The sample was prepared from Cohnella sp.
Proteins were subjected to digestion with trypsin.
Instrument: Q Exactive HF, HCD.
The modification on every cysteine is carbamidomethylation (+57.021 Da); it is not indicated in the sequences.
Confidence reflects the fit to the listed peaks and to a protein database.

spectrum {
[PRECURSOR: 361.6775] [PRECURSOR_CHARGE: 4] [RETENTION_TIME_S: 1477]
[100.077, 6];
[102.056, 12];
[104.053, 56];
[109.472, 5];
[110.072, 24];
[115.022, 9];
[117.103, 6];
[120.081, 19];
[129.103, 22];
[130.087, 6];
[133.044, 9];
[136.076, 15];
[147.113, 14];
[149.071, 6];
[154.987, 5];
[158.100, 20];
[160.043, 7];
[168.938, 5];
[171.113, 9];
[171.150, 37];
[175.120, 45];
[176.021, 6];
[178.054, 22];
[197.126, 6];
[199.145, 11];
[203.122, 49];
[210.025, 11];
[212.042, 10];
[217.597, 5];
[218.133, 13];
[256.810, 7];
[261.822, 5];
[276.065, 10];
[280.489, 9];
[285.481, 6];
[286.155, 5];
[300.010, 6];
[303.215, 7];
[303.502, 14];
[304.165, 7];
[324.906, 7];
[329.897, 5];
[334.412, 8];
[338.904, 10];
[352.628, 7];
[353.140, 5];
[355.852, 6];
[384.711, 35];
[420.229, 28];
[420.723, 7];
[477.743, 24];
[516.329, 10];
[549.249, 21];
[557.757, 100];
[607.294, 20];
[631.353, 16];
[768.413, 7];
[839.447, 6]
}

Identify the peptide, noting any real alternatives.
MVVCDAHDNVKR [99%]

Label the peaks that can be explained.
[(557.757, "y9^2"), (104.053, "Imm-M"), (203.122, "a2"), (175.120, "y1"), (171.150, "int. VV-CO"), (384.711, "y6^2"), (420.229, "y7^2"), (110.072, "Imm-H"), (477.743, "y8^2"), (549.249, "y9-NH3^2"), (607.294, "y10^2"), (631.353, "y5"), (199.145, "int. VV"), (276.065, "int. CD"), (516.329, "y4"), (133.044, "Imm-C(cam)"), (280.489, "y7^3"), (303.215, "y2"), (768.413, "y6"), (256.810, "y6^3"), (839.447, "y7")]

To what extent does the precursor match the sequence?
The error is +3.5 ppm, given a calculated m/z of 361.6762.

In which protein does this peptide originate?
Anti-sigma F factor antagonist (spoIIAA, A0ABT6TF16, Cohnella hashimotonis), residues 78 to 89.

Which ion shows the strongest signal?
The ion y9^2 accounts for m/z 557.757: the last 9 residues (CDAHDNVKR), charge 2+.

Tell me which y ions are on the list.
y1, y2, y4, y5, y6, y7, y8, y9 and y10.